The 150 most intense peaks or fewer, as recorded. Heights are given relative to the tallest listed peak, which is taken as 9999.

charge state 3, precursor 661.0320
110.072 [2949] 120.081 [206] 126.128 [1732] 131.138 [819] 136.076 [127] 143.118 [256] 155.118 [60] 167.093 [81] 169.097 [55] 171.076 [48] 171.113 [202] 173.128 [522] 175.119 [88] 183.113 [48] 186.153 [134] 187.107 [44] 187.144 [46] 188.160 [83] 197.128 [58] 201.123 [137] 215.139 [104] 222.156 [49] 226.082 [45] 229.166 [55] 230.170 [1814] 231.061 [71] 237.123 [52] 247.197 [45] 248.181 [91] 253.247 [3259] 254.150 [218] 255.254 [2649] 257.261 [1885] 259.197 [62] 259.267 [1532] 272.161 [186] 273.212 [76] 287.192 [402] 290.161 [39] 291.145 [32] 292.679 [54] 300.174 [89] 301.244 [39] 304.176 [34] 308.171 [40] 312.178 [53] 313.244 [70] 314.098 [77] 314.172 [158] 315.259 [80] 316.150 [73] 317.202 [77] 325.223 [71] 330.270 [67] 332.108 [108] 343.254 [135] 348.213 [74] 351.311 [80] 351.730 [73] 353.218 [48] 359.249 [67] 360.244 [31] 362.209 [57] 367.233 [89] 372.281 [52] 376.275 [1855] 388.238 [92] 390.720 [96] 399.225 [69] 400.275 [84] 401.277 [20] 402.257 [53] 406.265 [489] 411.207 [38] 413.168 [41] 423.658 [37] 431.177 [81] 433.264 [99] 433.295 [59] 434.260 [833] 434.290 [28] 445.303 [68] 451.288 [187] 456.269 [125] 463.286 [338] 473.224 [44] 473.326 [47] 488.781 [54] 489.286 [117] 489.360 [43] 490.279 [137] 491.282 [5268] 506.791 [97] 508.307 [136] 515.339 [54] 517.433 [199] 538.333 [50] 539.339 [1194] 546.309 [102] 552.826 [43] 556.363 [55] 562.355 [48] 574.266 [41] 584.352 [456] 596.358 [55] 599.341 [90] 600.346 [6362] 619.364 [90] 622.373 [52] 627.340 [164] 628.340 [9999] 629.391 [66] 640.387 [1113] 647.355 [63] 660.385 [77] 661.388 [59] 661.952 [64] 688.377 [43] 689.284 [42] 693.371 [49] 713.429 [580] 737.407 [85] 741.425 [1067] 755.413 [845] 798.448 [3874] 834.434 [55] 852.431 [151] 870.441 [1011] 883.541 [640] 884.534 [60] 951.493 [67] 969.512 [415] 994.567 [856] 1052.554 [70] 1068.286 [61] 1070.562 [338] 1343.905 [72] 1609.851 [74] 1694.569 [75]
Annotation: 110.072 [imm(H)]; 120.081 [imm(F)]; 126.128 [tag reporter]; 131.138 [tag reporter]; 136.076 [imm(Y)]; 143.118 [int(IG-CO)]; 171.113 [int(IG)]; 173.128 [int(TV-CO)]; 183.113 [int(TV-H2O)]; 187.144 [int(IT-CO)]; 197.128 [int(IT-H2O)]; 201.123 [int(TV)]; 215.139 [int(IT)]; 230.170 [whole tag]; 231.061 [int(DD)]; 254.150 [int(GIT-H2O)]; 259.197 [a1]; 272.161 [int(GIT)]; 287.192 [b1]; 308.171 [int(GHI)]; 314.098 [int(DDT-H2O)]; 316.150 [int(TVD)]; 332.108 [int(DDT)]; 359.249 [y1-NH3]; 362.209 [b5-H2O 2+]; 376.275 [y1]; 390.720 [b6-H2O 2+]; 406.265 [a2]; 431.177 [int(TVDD)]; 434.260 [b2]; 456.269 [b7 2+]; 463.286 [a3]; 491.282 [b3]; 506.791 [b8 2+]; 539.339 [y2]; 600.346 [a4]; 622.373 [y3-H2O]; 628.340 [b4]; 640.387 [y3]; 713.429 [a5]; 737.407 [y4-H2O]; 741.425 [b5]; 755.413 [y4]; 798.448 [b6]; 852.431 [y5-H2O]; 870.441 [y5]; 951.493 [y6-H2O]; 969.512 [y6]; 994.567 [b8-H2O]; 1052.554 [y7-H2O]; 1070.562 [y7]
Best hit: (tmt)-GFGHIGITVDDTYK(tmt)
Conf.: 0.99
Mods: a TMT 6/10/11-plex tag on the N-terminus and a TMT 6/10/11-plex tag on K14
Molecular formula: C85[13C]8H143N19[15N]2O26
Calculated monoisotopic mass: 1980.0722 Da
Cleavages seen: 13 of 13
Species: Pisum sativum
Observed mass: 1980.074 Da
Residues whose order the peaks leave open: none

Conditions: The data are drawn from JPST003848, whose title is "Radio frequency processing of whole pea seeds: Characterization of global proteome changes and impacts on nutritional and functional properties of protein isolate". Sample from Lathyrus oleraceus subsp. oleraceus. Recorded for this sample: material: seed protein isolate. Peptides were generated by digestion with trypsin. Source instrument: Q Exactive.